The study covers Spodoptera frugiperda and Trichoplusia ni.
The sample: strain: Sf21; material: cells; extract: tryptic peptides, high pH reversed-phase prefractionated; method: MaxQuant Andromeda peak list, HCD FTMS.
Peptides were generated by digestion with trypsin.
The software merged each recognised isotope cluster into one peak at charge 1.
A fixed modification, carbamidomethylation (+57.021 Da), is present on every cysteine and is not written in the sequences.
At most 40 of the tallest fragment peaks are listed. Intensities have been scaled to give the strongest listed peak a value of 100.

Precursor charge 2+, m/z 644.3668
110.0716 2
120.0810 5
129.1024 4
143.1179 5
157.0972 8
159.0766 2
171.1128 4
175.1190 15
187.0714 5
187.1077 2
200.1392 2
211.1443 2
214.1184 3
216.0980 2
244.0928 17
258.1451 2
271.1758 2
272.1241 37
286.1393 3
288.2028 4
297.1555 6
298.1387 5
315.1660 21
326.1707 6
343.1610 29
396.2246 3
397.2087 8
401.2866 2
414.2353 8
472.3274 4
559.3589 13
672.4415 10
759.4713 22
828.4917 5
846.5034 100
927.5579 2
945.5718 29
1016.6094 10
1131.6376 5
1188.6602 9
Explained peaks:
- 129.10: a2
- 143.12: int(AV-CO)
- 157.10: b2
- 159.08: int(SA)
- 171.11: int(AV)
- 175.12: y1
- 187.07: int(DA)
- 187.11: int(VS)
- 244.09: int(GDA)
- 258.15: int(AVS)
- 271.18: y2-NH3
- 272.12: b3
- 286.14: int(DAV)
- 288.20: y2
- 315.17: a4
- 343.16: b4
- 401.29: y3
- 472.33: y4
- 559.36: y5
- 672.44: y6
- 759.47: y7
- 828.49: y8-H2O
- 846.50: y8
- 927.56: y9-H2O
- 945.57: y9
- 1016.61: y10
- 1131.64: y11
- 1188.66: y12
Peptide: VGDAVSSLSALLR (99%)
Elemental formula: C55H98N16O19; Mass error: -0.3 ppm; Matched intensity: 88%; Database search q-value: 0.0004; Measured neutral mass: 1286.719 Da